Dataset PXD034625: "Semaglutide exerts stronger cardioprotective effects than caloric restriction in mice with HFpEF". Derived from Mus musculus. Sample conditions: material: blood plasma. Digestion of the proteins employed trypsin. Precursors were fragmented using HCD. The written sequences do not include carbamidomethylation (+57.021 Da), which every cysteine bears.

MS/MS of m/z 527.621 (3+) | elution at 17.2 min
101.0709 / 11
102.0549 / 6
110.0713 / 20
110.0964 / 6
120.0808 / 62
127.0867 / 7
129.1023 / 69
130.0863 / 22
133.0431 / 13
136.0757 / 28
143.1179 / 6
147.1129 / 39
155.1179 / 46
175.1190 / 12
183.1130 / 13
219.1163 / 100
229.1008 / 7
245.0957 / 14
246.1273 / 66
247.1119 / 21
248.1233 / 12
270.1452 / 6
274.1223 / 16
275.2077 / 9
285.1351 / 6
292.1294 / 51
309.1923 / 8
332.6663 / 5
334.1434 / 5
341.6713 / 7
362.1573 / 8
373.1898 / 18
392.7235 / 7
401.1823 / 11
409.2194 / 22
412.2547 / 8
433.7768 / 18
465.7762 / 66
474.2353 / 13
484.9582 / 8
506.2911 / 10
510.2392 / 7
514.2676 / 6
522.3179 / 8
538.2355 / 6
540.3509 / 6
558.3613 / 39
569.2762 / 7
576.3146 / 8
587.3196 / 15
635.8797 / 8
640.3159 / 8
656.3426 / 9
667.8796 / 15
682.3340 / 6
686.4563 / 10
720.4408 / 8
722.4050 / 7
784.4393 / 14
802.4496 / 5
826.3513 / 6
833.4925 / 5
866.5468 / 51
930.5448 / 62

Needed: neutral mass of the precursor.
The neutral mass is 1579.841 Da, from (m/z − 1.00728) × 3.

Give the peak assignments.
y1 +K (147.11); y2 +K (275.21); y5 +PSV (558.36); y6 +K (686.46); y7 +M[+15.9949] (833.49); y8 +P (930.54); y8++ (465.78); y9++ +I (522.32); y12++ +SGF (667.88); b2 +M[+15.9949]V (247.11); b3 +S (334.14); b5 +GF (538.24); y1-H2O (129.10); y1-NH3 (130.09); y5-H2O (540.35); y8-CH4SO (866.55); y8-CH4SO++ (433.78); y12-CH4SO++ (635.88); b2-CH4SO (183.11); b2-H2O (229.10); b3-CH4SO (270.15); b5-CH4SO (474.24); b6-CH4SO (587.32); a2 (219.12); a5 (510.24); precursor-CH4SO+++ (506.29); internal PM[+15.9949] (245.10); internal SGF (292.13); internal PM[+15.9949]K (373.19); internal KPSV (412.25); internal PM[+15.9949]KPSV (656.34); F immonium (120.08)

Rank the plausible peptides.
M[+15.9949]VSGFIPM[+15.9949]KPSVKK 99%

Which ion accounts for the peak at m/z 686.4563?
The peak at m/z 686.4563 belongs to y6, i.e. the last 6 residues (KPSVKK), charge 1+.